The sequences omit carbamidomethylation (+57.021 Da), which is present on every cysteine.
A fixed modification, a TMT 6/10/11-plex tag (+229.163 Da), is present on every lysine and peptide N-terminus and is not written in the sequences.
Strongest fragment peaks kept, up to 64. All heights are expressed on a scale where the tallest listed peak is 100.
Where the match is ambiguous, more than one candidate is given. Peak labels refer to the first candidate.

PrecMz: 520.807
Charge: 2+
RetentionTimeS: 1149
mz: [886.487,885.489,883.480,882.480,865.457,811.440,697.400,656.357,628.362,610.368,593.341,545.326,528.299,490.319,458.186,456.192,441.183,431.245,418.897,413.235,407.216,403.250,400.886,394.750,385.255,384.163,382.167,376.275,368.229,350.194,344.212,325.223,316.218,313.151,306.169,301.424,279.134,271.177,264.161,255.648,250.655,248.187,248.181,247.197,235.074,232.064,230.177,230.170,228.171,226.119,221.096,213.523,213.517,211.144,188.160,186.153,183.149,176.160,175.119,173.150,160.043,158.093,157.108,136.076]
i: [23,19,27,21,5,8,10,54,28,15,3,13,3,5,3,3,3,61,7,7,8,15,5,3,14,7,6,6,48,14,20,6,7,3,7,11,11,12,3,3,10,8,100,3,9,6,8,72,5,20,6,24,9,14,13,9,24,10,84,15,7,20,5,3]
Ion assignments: 175.119: y1 +R | 385.255: y3 +PL | 610.368: y5 +PQ | 697.400: y6 +S | 344.212: b1 +N | 431.245: b2 +S | 528.299: b3 +P | 656.357: b4 +Q | 157.108: y1-H2O | 158.093: y1-NH3 | 271.177: y2-NH3 | 368.229: y3-NH3 | 593.341: y5-NH3 | 413.235: b2-H2O | 316.218: a1 | 403.250: a2 | 628.362: a4 | 313.151: int SPQ | 230.170: intact tag
What it could be:
  NSPQPLR | high, 99%
Mods: only the fixed ones
Formula: C42[13C]4H78N13[15N]O13
Matched intensity: 48%
Bonds covered: 5 of 6
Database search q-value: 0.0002
Measured neutral mass: 1039.599 Da

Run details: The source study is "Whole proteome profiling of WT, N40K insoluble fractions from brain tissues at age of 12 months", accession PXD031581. The origin of the sample is Mus musculus. Sample conditions: run type: fraction series; material: hippocampus; time: 12 months of age; extract: RIPA-insoluble fraction (8 M urea, 2% SDS); tmt mix: wild type and N40K transgenic; fraction: 30. The proteins underwent trypsin digestion. Recorded with HCD fragmentation (instrument: Q Exactive HF).